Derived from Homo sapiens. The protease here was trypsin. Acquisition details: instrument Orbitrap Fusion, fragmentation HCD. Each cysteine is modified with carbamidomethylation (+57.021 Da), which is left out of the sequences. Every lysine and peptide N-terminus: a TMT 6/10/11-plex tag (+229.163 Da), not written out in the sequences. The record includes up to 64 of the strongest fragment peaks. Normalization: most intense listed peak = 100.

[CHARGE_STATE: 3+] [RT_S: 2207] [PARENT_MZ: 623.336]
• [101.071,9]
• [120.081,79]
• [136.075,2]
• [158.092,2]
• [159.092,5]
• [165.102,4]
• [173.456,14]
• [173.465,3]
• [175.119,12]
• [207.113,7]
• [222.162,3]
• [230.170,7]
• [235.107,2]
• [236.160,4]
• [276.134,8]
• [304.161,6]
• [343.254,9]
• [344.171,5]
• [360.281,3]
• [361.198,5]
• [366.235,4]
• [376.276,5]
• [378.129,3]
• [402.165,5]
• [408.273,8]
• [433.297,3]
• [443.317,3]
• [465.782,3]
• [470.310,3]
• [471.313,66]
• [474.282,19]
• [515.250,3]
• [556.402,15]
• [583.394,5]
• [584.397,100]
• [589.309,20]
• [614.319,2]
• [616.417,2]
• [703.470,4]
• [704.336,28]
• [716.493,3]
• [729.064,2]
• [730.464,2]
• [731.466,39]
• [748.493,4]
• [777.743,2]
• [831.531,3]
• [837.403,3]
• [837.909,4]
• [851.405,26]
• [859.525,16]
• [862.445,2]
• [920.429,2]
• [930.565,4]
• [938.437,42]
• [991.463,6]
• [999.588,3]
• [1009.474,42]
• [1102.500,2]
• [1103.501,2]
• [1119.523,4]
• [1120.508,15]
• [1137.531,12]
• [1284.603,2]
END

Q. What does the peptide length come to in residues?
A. Number of residues: 13.

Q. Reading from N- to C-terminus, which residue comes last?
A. R, arginine.

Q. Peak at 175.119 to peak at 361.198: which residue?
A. gap=186.079; residue=tryptophan (W); residue mass=186.079

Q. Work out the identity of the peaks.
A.
- y1, 175.119
- y2, 361.198
- y3, 474.282
- y4, 589.309
- y5, 704.336
- y6, 851.405
- y7, 938.437
- y8, 1009.474
- y9, 1137.531
- y10, 1284.603
- b1, 343.254
- b2, 471.313
- b3, 584.397
- b4, 731.466
- b5, 859.525
- b6, 930.565
- y1-NH3, 158.092
- y2-NH3, 344.171
- y7-H2O, 920.429
- y8-H2O, 991.463
- y9-H2O, 1119.523
- y9-NH3, 1120.508
- b7-H2O, 999.588
- a2, 443.317
- a3, 556.402
- a4, 703.470
- a5, 831.531
- int SF-CO, 207.113
- int SF, 235.107
- int FQ, 276.134
- int FDD, 378.129
- immonium Q, 101.071
- immonium F, 120.081
- immonium W, 159.092
- whole tag, 230.170

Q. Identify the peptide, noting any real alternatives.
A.
* LQIFQASFDDLWR [almost certain, 99%]

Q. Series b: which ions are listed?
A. b1, b2, b3, b4, b5 and b6.